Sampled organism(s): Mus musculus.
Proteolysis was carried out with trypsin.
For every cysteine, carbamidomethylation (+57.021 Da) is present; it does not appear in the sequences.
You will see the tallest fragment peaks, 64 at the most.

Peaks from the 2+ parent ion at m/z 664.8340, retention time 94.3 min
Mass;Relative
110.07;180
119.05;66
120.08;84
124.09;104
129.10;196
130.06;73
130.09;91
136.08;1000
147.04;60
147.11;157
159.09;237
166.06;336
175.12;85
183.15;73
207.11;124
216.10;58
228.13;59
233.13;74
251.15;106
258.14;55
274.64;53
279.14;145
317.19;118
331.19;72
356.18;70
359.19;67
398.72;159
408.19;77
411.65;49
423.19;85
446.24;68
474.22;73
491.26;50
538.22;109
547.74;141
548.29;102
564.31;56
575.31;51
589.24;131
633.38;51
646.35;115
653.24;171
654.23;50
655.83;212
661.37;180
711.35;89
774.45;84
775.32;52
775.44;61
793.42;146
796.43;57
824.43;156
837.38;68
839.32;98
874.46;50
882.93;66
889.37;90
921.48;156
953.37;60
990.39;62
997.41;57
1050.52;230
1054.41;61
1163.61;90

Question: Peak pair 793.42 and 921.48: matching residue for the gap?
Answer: The separation is 128.06, consistent with glutamine (Q) at residue mass 128.06.

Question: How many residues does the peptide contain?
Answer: It has 11 residues.

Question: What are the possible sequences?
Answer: [+27.9949]-HLEQFATEGLR
ID confidence: 0.85

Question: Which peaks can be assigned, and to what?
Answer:
imm. H: 110.07
imm. F: 120.08
b1: 166.06
y1: 175.12
a2: 251.15
b2: 279.14
b3: 408.19
y5: 575.31
y6: 646.35
prec-18^2: 655.83
y7: 793.42
b7-18: 837.38
y8: 921.48
y9: 1050.52
y10: 1163.61

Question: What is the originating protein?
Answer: Phospholipid-transporting ATPase IA (Atp8a1, P70704), residues 595 to 605.

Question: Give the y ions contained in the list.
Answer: y1, y5, y6, y7, y8, y9 and y10.